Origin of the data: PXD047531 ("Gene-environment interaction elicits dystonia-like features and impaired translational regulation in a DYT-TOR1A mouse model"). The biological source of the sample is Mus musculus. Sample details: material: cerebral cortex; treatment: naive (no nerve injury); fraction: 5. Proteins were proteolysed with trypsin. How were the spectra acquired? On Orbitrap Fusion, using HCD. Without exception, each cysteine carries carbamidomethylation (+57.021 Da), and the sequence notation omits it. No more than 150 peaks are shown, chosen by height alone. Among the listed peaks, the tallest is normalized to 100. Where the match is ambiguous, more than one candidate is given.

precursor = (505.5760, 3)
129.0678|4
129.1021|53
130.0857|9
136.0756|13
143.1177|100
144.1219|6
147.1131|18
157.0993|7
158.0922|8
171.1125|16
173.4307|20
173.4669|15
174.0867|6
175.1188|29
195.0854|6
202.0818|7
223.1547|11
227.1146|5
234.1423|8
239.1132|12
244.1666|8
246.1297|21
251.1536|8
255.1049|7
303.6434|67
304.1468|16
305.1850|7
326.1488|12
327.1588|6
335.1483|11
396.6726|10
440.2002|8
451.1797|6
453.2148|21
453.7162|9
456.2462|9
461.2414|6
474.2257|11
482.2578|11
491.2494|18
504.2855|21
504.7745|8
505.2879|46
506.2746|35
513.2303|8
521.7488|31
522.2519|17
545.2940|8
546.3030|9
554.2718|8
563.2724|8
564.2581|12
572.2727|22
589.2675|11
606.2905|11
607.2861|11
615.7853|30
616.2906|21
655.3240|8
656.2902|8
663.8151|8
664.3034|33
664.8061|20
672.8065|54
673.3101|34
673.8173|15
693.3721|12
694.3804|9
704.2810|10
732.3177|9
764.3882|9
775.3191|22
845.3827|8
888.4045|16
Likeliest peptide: GLNSTHIADDRCR, 99%
PTMs: only the fixed ones | Chemical formula: C59H99N23O22S | Calculated monoisotopic mass: 1513.7056 Da | Intensity explained: 58% | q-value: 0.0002 | From protein: LETM1 domain-containing protein 1 (Letmd1, Q924L1) | Residues: 311-323 | Precursor neutral mass: 1513.706 Da
Labelled peaks:
- a(2), 143.1177
- y(4)(2+), 303.6434
- y(11)(2+), 672.8065
- y(11)(2+) iso1, 673.3101
- y(11)-NH3(2+), 664.3034
- y(8)(2+), 521.7488
- y(10)(2+), 615.7853
- y(1), 175.1188
- y(9)(2+), 572.2727
- y(6)-NH3, 775.3191
- y(10)(2+) iso1, 616.2906
- y(7)(2+), 453.2148
- y(3)(2+), 246.1297
- y(11)-NH3(2+) iso1, 664.8061
- y(3), 491.2494
- y(8)(2+) iso1, 522.2519
- b(2), 171.1125
- y(4)(2+) iso1, 304.1468
- y(7)-NH3, 888.4045
- y(11)(2+) iso2, 673.8173
- internal TH, 239.1132
- y(2), 335.1483
- y(3)-NH3, 474.2257
- y(6)(2+), 396.6726
- y(5)-NH3, 704.2810
- y(7)(2+) iso1, 453.7162
- y(8)-NH3(2+), 513.2303
- y(1)-NH3, 158.0922
- y(9)-H2O(2+), 563.2724
- internal NS, 202.0818
- internal NS-CO, 174.0867
- a(2) iso1, 144.1219